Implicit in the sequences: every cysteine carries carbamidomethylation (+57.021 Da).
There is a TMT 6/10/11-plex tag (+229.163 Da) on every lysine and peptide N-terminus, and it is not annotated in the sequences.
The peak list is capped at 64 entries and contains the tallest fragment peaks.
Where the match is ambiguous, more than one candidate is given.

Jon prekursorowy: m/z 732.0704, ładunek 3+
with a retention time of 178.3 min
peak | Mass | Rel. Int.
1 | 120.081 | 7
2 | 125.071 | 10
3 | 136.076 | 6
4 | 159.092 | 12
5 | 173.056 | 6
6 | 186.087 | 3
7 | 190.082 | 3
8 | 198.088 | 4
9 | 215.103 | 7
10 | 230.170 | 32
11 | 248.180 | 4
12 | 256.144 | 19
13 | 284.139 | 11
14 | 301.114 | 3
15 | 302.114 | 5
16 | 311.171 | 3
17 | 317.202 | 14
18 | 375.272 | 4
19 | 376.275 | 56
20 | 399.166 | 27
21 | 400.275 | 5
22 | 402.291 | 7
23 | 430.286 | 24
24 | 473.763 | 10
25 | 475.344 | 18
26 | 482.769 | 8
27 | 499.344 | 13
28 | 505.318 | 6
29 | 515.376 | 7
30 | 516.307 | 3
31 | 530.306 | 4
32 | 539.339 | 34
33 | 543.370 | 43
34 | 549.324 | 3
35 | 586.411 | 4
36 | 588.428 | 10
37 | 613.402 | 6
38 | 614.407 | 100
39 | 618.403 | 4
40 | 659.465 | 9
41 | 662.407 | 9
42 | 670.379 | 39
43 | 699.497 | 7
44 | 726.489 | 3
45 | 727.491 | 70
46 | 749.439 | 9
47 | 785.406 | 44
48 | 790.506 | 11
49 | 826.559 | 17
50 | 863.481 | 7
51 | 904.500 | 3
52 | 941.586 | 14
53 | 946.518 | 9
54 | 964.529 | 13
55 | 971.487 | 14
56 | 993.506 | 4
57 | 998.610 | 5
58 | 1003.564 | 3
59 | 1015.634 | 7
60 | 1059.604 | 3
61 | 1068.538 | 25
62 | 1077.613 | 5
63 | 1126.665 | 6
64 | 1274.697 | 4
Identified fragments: 614.407 b4, 727.491 b5, 376.275 y1, 785.406 y4, 543.370 b3, 670.379 y3, 539.339 y2, 230.170 cleaved tag, 399.166 internal PWD, 1068.538 y6, 430.286 b2, 256.144 internal PW-CO, 826.559 b6, 317.202 b1, 941.586 b7, 971.487 y5, 159.092 Imm-W, 284.139 internal PW, 699.497 a5, 515.376 a3, 215.103 internal VD, 402.291 a2, 136.076 Imm-Y, 173.056 internal DG, 1126.665 b9, 998.610 b8, 302.114 internal WD, 586.411 a4, 301.114 internal DGQ, 186.087 internal GQ
Possible peptides:
#1 SILALVDGQPWDMYK [0.99]
PTMs: only the fixed ones
Share of listed intensity explained: 75%
Backbone bonds with an ion: 14 of 14
Source protein: Large ribosomal subunit protein mL39 (MRPL39, Q9NYK5)
Protein positions: 103-117
Organism: Homo sapiens
Precursor neutral mass: 2193.189 Da
Order not shown by the fragments: none

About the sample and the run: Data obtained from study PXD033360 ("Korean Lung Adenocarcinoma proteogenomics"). The sample was prepared from Homo sapiens. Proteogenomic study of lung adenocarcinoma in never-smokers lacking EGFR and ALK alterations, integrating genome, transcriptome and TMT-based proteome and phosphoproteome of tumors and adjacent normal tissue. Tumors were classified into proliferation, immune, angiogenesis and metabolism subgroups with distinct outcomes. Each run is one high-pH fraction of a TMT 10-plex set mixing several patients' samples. Experimental condition: material: lung tissue; clinical group: never-smoker lung adenocarcinoma without EGFR or ALK alteration; extract: tryptic peptides, high-pH reversed-phase fraction, global proteome; fraction: 20. Proteolytic enzyme: trypsin. Which instrument and fragmentation? Q Exactive and HCD.